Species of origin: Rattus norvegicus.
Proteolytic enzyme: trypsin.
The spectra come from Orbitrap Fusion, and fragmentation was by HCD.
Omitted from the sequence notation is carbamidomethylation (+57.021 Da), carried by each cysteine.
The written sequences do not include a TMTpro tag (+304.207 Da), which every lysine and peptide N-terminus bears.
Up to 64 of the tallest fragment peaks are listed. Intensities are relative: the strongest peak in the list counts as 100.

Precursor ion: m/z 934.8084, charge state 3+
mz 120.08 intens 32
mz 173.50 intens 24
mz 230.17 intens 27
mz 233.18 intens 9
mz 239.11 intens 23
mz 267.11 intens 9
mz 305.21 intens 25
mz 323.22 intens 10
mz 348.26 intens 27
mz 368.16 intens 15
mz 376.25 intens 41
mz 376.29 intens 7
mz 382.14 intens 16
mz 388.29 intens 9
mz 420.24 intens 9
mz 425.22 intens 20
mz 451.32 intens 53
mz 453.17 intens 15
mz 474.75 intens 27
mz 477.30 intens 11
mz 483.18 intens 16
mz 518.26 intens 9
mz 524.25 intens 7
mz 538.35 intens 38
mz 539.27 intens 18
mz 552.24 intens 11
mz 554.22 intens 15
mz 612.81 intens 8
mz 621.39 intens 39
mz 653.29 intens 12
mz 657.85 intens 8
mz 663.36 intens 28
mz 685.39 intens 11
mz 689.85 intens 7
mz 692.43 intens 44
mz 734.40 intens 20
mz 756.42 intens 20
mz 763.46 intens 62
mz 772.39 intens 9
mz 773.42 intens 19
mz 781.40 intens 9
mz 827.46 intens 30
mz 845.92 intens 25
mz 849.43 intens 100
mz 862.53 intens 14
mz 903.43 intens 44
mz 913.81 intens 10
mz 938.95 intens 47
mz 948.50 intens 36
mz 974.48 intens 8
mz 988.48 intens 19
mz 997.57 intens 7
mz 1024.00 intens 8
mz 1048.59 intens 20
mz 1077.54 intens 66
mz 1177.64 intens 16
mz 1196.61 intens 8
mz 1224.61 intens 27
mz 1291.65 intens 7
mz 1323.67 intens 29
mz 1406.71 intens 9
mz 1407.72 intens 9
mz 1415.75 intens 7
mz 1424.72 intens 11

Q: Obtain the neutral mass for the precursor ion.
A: Taking the proton mass 1.00728 off the m/z and then multiplying by 3 gives 2801.403 Da.

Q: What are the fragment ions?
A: y1+ +K (451.32), y2+ +S (538.35), y3+ +M[Oxidation] (685.39), y4+ +A (756.42), y5+ +A (827.46), y7+ +AV (997.57), y10++ +HED (689.85), b1+ +A (376.25), b2+ +T (477.30), b4+ +GE (663.36), b5+ +A (734.40), b6+ +D (849.43), b7+ +V (948.50), b8+ +E (1077.54), b9+ +F (1224.61), b10+ +V (1323.67), b11+ +T (1424.72), b12++ +H (781.40), b13++ +E (845.92), b14++ +D (903.43), b15++ +A (938.95), b16++ +V (988.48), b17++ +A (1024.00), y3-CH4SO+ (621.39), y4-CH4SO+ (692.43), y5-CH4SO+ (763.46), y6-CH4SO+ (862.53), y8-CH4SO+ (1048.59), y9-CH4SO+ (1177.64), y9-NH3++ (612.81), y10-CH4SO++ (657.85), y11-CH4SO+ (1415.75), b11-H2O+ (1406.71), b12-H2O++ (772.39), a1+ (348.26), a9+ (1196.61), int TH (239.11), int HE (267.11), int THE (368.16), int HED (382.14), int HEDA (453.17), int THED (483.18), immonium F (120.08), intact tag (305.21), b11-H2O+ isotope (1407.72)

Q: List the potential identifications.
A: ATGEADVEFVTHEDAVAAM[Oxidation]SK, probability 99%

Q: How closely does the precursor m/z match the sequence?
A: The m/z should be 934.8086 in theory, so the error is -0.2 ppm.

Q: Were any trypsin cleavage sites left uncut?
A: No missed sites.

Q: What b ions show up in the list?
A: b1, b2, b4, b5, b6, b7, b8, b9, b10, b11, b12, b13, b14, b15, b16 and b17.

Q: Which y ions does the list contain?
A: y1, y2, y3, y4, y5, y7 and y10.